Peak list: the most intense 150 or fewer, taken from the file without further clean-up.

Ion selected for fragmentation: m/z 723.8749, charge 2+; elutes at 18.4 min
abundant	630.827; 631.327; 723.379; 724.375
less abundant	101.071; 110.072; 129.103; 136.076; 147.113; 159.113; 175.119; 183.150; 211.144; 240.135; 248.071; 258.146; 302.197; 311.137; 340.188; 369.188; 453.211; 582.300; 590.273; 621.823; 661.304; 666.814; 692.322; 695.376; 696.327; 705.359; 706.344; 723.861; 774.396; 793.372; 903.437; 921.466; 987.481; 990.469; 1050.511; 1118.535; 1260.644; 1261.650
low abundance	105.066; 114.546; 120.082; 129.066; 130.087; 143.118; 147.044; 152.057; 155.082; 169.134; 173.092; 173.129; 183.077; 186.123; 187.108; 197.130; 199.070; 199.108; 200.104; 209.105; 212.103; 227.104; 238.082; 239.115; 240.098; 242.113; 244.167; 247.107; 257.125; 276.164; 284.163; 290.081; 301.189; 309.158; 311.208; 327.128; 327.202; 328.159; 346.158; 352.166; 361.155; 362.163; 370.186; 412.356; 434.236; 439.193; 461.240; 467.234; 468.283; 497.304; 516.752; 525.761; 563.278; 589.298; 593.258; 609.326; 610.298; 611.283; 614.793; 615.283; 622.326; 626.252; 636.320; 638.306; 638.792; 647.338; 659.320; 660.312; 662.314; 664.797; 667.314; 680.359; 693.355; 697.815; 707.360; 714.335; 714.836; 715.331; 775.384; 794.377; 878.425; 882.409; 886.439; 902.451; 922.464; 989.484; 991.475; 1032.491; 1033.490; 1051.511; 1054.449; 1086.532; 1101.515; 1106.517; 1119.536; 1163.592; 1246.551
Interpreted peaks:
175.119 → y1+ +R
276.164 → y2+ +T
434.236 → y4+ +GT
563.278 → y5+ +E
692.322 → y6+ +E
793.372 → y7+ +T
921.466 → y8+ +K
461.240 → y8++
1050.511 → y9+ +E
525.761 → y9++
1163.592 → y10+ +L
582.300 → y10++
1260.644 → y11+ +P
630.827 → y11++
680.359 → y12++ +V
187.108 → b2+ +SV
284.163 → b3+ +P
1032.491 → y9-H2O+
516.752 → y9-H2O++
621.823 → y11-H2O++
159.113 → a2+
340.188 → internal PLE
468.283 → internal PLEK
622.326 → y11-H2O++ 13C
631.327 → y11++ 13C
794.377 → y7+ 13C
922.464 → y8+ 13C
1033.490 → y9-H2O+ 13C
1051.511 → y9+ 13C
1261.650 → y11+ 13C
Proposed sequence: SVPLEKTEEGTTR
Confidence: 99%
Chemical formula: C60H103N17O24
Monoisotopic mass: 1445.7362 Da
Bond coverage: 11 of 12
Measured neutral mass: 1445.735 Da

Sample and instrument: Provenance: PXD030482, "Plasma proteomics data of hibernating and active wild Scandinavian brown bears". This one is from Ursus arctos arctos. Experimental condition: material: blood plasma (EDTA); extract: 50K MWCO filter permeate. Cleaved with trypsin. Spectra were recorded on Q Exactive HF using HCD fragmentation.